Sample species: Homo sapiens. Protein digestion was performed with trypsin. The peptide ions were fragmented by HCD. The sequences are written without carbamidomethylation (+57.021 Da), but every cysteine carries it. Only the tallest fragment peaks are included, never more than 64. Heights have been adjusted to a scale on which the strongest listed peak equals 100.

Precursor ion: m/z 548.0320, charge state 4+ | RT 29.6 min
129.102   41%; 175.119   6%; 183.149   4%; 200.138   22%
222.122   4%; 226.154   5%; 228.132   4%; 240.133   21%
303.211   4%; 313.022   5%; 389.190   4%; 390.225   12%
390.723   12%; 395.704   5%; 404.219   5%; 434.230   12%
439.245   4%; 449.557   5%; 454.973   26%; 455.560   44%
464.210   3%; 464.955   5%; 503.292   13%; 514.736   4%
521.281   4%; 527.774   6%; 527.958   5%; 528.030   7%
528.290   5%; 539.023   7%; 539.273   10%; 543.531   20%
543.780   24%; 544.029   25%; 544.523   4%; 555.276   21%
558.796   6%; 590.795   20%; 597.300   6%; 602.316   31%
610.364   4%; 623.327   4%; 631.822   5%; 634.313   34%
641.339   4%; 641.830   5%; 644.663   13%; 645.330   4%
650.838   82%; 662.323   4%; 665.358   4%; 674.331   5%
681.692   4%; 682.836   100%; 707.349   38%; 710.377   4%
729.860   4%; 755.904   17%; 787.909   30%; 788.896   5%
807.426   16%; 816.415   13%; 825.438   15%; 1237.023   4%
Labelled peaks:
175.119: y(1) +R
555.276: y(9)^2
590.795: y(10)^2 +A
634.313: y(11)^2 +S
682.836: y(12)^2 +P
455.560: y(12)^3
787.909: y(14)^2 +PL
644.663: y(17)^3 +NDK
825.438: b(7)
623.327: b(17)^3
558.796: y(10)-CH4SO^2
602.316: y(11)-CH4SO^2
650.838: y(12)-CH4SO^2
674.331: y(12)-NH3^2
755.904: y(14)-CH4SO^2
240.133: b(2)-H2O
597.300: b(5)-H2O
807.426: b(7)-H2O
404.219: b(7)-H2O^2
543.531: parent-H2O^4
543.780: parent-NH3^4
226.154: KP internal
544.029: parent-NH3^4 iso1
Candidate peptides:
1. EKNDKPLPSATARPNTFM[Oxidation]R (prob. 90%)
Modifications: oxidation on M18
Molecular formula: C93H153N29O30S
Error: -3.2 ppm
Protein match: Eukaryotic translation initiation factor 4 gamma 3 (EIF4G3, O43432)
Position in protein: 1135-1153
Precursor neutral mass: 2188.099 Da
Order taken from the database: E1-K2, N3-K5, P6-L7, T11-F17